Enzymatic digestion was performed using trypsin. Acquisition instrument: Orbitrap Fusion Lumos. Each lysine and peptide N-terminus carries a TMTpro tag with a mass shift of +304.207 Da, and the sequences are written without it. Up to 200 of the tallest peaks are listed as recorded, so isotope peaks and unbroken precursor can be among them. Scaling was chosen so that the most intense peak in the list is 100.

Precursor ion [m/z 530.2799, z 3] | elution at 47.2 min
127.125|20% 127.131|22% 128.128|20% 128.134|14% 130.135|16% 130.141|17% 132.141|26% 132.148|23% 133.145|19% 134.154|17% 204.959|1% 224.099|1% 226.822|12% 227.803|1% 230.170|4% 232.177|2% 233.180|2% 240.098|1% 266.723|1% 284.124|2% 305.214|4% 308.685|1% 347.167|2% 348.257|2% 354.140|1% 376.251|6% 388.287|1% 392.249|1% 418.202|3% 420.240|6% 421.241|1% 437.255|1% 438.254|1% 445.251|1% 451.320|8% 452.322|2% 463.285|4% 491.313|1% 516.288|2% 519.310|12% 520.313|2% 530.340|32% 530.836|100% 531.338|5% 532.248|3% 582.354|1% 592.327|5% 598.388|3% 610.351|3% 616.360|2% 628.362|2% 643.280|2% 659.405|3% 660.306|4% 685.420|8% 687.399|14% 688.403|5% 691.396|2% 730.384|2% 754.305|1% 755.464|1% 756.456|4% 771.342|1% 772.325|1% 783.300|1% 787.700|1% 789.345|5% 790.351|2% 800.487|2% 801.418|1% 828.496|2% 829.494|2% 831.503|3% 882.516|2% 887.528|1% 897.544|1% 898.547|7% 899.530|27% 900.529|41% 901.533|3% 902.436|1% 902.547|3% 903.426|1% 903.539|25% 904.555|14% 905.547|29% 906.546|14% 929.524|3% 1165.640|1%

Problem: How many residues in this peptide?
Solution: It contains 12 residues.

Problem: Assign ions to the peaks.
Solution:
y3	347.17
y4	418.20
y5	532.25
y6	660.31
y7	789.35
y8	902.44
b1	420.24
b2	519.31
b3	616.36
b4	687.40
b5	800.49
b6	929.52
y6-17	643.28
y7-18	771.34
y7-17	772.33
a1	392.25
a2	491.31
a4	659.41
a6	901.53
tag ion	305.21
tag reporter	127.13
tag reporter	127.13
tag reporter	128.13
tag reporter	128.13
tag reporter	130.14
tag reporter	130.14
tag reporter	132.14
tag reporter	132.15
tag reporter	133.15
tag reporter	134.15
b1 M+1	421.24
b2 M+1	520.31
b4 M+1	688.40
y7 M+1	790.35

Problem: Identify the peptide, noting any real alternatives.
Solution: {"DVPAIEQNAGDR": "99%"}
Probable second peptide in the scan: TGEVPADVAAQAR (3+, m/z 530.29): y4 445.25, b2 463.29, y5 516.29, b3 592.33, b4 691.40, y7 730.38, y8 801.42